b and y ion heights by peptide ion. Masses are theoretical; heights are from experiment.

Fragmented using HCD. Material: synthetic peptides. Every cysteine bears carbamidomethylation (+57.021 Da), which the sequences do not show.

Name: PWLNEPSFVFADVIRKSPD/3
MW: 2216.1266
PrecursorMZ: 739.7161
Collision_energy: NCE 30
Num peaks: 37
134.045 2 y1
231.098 54 y2
284.139 100 b2
318.130 16 y3
358.208 2 y6^2
397.223 17 b3
407.743 9 y7^2
446.225 9 y4
465.256 5 y8^2
500.775 6 y9^2
511.266 9 b4
574.309 15 y10^2
602.326 11 y5
623.843 6 y11^2
640.309 20 b5
697.377 4 y12^2
715.410 13 y6
740.893 7 y13^2
789.420 68 y14^2
814.478 12 y7
824.394 7 b7
853.941 12 y15^2
886.462 2 b15^2
910.963 33 y16^2
929.505 21 y8
950.509 3 b16^2
967.505 44 y17^2
971.462 12 b8
994.025 5 b17^2
1000.542 27 y9
1060.544 11 y18^2
1070.531 10 b9
1147.611 37 y10
1246.679 9 y11
1393.747 2 y12
1480.779 3 y13
1577.832 6 y14

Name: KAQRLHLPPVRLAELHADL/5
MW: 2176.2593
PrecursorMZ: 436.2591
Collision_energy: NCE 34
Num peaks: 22
110.071 100 imm(H)
132.102 14 y1
245.486 3 b6^3
247.129 7 y2
283.180 1 b7^3
318.166 1 y3
367.725 94 b6^2
424.267 39 b7^2
444.254 8 y12^3
455.225 6 y4
472.793 2 b8^2
484.299 2 b4
537.326 6 b14^3
568.309 2 y5
568.825 2 y10^2
575.021 4 b15^3
597.383 2 b5
617.351 21 y11^2
665.878 10 y12^2
734.442 4 b6
805.486 4 b14^2
847.526 2 b7

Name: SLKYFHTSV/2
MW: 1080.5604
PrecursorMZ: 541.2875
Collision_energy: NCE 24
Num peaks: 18
118.086 3 y1
201.123 31 b2
205.118 24 y2
306.166 31 y3
329.218 10 b3
388.708 23 b6^2
439.232 91 b7^2
441.229 100 y7^2
443.225 28 y4
482.748 65 b8^2
492.282 15 b4
497.771 12 y8^2
590.293 17 y5
639.350 16 b5
753.357 65 y6
776.409 42 b6
877.457 18 b7
881.452 71 y7

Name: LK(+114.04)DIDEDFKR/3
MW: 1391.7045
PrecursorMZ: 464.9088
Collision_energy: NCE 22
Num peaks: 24
175.119 5 y1
225.645 59 y3^2
283.158 21 y4^2
303.214 7 y2
347.680 80 y5^2
350.187 5 b5^2
356.229 14 b2
405.193 12 y6^2
414.709 4 b6^2
450.282 13 y3
461.735 27 y7^2
471.256 16 b3
519.249 100 y8^2
565.309 21 y4
584.340 11 b4
640.318 81 y9^2
694.352 11 y5
699.367 51 b5
809.379 13 y6
828.410 8 b6
922.463 2 y7
943.437 23 b7
1037.490 2 y8
1090.505 2 b8